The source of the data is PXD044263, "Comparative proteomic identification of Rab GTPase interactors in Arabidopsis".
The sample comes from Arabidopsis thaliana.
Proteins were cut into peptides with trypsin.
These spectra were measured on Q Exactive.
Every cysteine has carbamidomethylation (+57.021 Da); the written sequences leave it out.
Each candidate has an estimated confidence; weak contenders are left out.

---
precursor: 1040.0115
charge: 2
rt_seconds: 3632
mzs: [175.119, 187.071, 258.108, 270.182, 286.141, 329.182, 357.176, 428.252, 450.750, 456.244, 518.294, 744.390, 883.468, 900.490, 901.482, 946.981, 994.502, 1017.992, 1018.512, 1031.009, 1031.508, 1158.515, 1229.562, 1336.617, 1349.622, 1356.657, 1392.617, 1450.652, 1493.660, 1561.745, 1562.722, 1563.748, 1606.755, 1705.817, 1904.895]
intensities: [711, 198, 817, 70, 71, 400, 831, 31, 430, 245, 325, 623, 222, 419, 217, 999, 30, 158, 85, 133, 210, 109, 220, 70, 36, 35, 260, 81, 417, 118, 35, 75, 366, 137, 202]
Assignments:
| m/z | ion |
|---|---|
| 175.119 | y1+ |
| 187.071 | b2+ |
| 258.108 | b3+ |
| 270.182 | int AVV |
| 286.141 | int DAV |
| 329.182 | a4+ |
| 357.176 | b4+ |
| 428.252 | a5+ |
| 456.244 | b5+ |
| 518.294 | y4+ |
| 744.390 | y6+ |
| 883.468 | y7-NH3+ |
| 900.490 | y7+ |
| 946.981 | y16++ |
| 1031.009 | parent-H2O++ |
| 1031.508 | parent-NH3++ |
| 1158.515 | y9-NH3+ |
| 1229.562 | y10-NH3+ |
| 1392.617 | y11-NH3+ |
| 1493.660 | y12-NH3+ |
| 1561.745 | b14+ |
| 1606.755 | y13-NH3+ |
| 1705.817 | y14-NH3+ |
| 1904.895 | b17+ |
Possible sequences: {"ADAVVLTYACDRPETLER": "90%"}
Modifications: only the fixed ones; Formula: C88H143N25O31S; Mass error: -0.9 ppm; Cleavages seen: 8 of 17; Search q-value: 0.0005; Stretches of unproven order: A1-D2, L6-D11, P13-E14, T15-E17